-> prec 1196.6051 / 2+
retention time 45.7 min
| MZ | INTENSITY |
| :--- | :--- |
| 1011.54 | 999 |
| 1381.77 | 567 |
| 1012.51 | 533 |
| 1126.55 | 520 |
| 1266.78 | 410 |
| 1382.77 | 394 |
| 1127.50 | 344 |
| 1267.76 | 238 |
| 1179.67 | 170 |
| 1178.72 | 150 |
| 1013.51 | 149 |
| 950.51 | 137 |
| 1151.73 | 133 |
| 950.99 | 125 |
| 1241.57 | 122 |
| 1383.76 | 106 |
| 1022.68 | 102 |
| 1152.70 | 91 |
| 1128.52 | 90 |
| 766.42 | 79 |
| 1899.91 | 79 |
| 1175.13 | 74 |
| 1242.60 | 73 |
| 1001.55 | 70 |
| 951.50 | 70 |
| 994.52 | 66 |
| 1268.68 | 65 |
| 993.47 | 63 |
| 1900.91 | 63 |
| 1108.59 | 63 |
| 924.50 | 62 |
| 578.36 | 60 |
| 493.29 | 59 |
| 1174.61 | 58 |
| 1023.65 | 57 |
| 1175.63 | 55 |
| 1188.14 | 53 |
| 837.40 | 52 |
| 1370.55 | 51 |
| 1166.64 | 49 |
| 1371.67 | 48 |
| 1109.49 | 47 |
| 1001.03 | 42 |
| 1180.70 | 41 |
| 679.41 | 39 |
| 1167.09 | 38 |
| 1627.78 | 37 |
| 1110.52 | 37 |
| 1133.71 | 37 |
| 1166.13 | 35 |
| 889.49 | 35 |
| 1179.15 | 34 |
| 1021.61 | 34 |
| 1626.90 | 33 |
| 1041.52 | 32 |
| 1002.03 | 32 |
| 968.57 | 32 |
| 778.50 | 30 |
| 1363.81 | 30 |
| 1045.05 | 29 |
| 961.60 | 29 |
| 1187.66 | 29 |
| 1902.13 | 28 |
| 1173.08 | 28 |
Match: (+304.21)-STPK(+304.21)EDDSSASTSQSTR (high)
Precursor error: -2.3 ppm
Intensity explained: 76%
Bond coverage: 11 of 16
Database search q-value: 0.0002
Protein match: Eukaryotic translation initiation factor 4B (EIF4B, P23588)
Protein positions: 340-356
Measured neutral mass: 2391.196 Da
Residues the ladder does not order: P3-K4, S13-R17
Ions assigned: 1011.54 y10; 1381.77 b7; 1012.51 y10 isotope; 1126.55 y11; 1266.78 b6; 1382.77 b7 isotope; 1127.50 y11 isotope; 1267.76 b6 isotope; 950.51 y15++; 1151.73 b5; 1241.57 y12; 1022.68 b4; 1152.70 b5 isotope; 766.42 y7; 1899.91 y15; 1242.60 y12 isotope; 994.52 y10-NH3; 993.47 y10-H2O; 1900.91 y15 isotope; 1108.59 y11-H2O; 924.50 y9; 578.36 y5; 493.29 b2; 1023.65 b4 isotope; 837.40 y8; 1370.55 y13; 1371.67 y13 isotope; 1001.03 y16++; 679.41 y6; 1627.78 b10 isotope; 1133.71 b5-H2O; 1626.90 b10; 778.50 b9++; 1363.81 b7-H2O; 1187.66 prec-H2O++

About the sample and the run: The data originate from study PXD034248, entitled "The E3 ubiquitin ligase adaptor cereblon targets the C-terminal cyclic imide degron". Species sampled: Homo sapiens. Enzyme: trypsin. Peptide fragmentation: CID. Low-resolution MS/MS; allow 0.5 m/z on fragment masses.